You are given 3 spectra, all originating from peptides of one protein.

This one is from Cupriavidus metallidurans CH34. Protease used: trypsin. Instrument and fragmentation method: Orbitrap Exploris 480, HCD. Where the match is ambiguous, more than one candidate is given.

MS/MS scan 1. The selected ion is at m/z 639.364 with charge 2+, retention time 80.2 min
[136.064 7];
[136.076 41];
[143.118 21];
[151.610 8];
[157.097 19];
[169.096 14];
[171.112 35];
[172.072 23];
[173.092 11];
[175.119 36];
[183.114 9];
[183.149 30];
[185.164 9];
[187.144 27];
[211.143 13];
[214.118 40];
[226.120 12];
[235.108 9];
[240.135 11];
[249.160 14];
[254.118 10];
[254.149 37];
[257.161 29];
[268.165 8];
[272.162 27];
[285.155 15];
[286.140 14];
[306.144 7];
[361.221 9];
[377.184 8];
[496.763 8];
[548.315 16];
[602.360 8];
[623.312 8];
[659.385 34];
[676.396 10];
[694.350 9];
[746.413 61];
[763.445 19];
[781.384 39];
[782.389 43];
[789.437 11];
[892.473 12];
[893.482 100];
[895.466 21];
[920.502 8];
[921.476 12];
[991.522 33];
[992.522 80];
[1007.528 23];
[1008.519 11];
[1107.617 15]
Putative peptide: VATIFSGAGVVTR
Match confidence: firm
Identified fragments: y1 +R (175.12); y6 (602.36); y7 +G (659.39); y8 +S (746.41); y9 +F (893.48); y11 +TI (1107.62); b2 +VA (171.11); b3 +T (272.16); b3-H2O (254.15); a2 (143.12)
Another precursor seems to contribute: VGGAPLSAFDSVR, charge 2, m/z 638.34; its peaks: b2 (157.10); b3 (214.12); b4 (285.16); y3 (361.22); y5 (623.31); y6 (694.35); y7 (781.38); y9 (991.52)

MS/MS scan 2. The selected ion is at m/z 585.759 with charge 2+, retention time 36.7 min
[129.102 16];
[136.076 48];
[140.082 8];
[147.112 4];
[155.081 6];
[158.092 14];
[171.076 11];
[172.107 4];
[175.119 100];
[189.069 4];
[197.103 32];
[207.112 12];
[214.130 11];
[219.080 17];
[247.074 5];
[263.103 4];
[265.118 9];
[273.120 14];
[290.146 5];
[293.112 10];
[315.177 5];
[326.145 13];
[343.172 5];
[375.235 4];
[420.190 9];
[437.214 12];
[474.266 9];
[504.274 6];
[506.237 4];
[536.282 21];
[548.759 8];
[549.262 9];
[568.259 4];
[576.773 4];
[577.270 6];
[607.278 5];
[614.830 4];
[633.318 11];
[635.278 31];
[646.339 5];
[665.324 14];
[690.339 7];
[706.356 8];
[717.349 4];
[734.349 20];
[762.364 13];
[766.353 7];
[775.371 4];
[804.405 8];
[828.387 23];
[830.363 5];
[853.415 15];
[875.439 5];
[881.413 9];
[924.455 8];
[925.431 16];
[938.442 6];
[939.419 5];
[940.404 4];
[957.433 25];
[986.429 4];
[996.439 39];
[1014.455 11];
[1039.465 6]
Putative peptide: MGEYTDGIER
Match confidence: firm
Identified fragments: y1 +R (175.12); y4 +GIE (474.27); y6 +TD (690.34); y9 +GEY (1039.47); b2 +MG (189.07); y1-NH3 (158.09); imm Y (136.08)

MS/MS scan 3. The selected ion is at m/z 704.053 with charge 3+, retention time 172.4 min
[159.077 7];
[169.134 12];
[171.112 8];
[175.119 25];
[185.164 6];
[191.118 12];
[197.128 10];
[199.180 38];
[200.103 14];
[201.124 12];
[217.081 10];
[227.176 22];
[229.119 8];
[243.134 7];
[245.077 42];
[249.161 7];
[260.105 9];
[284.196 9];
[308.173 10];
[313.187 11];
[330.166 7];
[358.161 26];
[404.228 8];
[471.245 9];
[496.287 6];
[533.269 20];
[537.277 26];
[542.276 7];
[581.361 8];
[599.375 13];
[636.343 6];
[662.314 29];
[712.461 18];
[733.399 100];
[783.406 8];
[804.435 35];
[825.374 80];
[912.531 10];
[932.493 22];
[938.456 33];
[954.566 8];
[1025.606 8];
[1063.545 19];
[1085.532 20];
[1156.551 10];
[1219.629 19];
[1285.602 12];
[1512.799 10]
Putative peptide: ILATSLLIEAFLYEEQTR
Match confidence: firm
Identified fragments: y1 +R (175.12); y3 +QT (404.23); y4 +E (533.27); y5 +E (662.31); y6 +Y (825.37); y7 +L (938.46); y8 +F (1085.53); y9 +A (1156.55); y10 +E (1285.60); b2 +IL (227.18); b6 (599.38); b7 +L (712.46); b6-H2O (581.36); a2 (199.18); int(SL) (201.12); int(IE) (243.13)

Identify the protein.
Fe-S oxidoreductase FAD/FMN-containing dehydrogenase oxidoreductase protein (Rmet_0367, Q1LRH3).

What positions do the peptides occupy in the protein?
VATIFSGAGVVTR (263-275), MGEYTDGIER (566-575), ILATSLLIEAFLYEEQTR (881-898).

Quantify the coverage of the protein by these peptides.
41 of 1324 residues covered (3%).